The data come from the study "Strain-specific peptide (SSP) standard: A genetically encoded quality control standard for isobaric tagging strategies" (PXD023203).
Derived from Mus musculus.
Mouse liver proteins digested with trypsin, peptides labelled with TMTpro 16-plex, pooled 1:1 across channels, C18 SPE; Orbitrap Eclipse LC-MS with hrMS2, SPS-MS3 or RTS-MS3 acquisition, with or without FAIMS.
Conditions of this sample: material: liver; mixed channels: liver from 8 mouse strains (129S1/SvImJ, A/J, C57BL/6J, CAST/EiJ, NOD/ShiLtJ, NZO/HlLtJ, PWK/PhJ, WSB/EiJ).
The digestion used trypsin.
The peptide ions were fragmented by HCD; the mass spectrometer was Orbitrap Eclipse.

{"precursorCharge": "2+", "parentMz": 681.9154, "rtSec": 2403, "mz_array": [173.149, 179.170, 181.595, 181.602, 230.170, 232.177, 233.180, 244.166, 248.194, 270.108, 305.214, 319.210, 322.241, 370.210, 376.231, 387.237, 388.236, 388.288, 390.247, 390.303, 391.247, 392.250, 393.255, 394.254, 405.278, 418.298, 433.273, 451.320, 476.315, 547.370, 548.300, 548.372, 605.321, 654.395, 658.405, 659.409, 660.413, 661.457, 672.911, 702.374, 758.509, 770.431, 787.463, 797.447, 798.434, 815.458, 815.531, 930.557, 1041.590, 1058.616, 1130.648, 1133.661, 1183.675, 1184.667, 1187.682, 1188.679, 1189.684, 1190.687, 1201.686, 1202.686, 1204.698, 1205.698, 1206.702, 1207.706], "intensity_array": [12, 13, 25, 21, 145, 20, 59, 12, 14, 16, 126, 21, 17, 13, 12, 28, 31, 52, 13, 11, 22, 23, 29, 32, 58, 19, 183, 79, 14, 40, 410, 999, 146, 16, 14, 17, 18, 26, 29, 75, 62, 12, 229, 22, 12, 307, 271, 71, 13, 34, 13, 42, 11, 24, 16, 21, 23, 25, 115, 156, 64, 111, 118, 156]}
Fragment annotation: 270.11 int DGP; 305.21 cleaved tag; 405.28 a1; 433.27 b1; 451.32 y1; 548.30 b2; 548.37 y2; 605.32 b3; 661.46 y3; 672.91 p-H2O(2+); 702.37 b4; 758.51 y4; 787.46 a5; 797.45 b5-H2O; 798.43 b5-NH3; 815.46 b5; 815.53 y5; 930.56 y6
Peptide candidates:
#1 (+304.21)-QDGPLPK(+304.21), probability 0.99
Elemental formula: C49[13C]14H105N11[15N]4O17; Calculated monoisotopic mass: 1361.8164 Da; Error: -0.1 ppm; Share of listed intensity explained: 65%; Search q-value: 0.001; Protein: Vesicle-associated membrane protein-associated protein A (Vapa, Q9WV55); Protein's organism: Mus musculus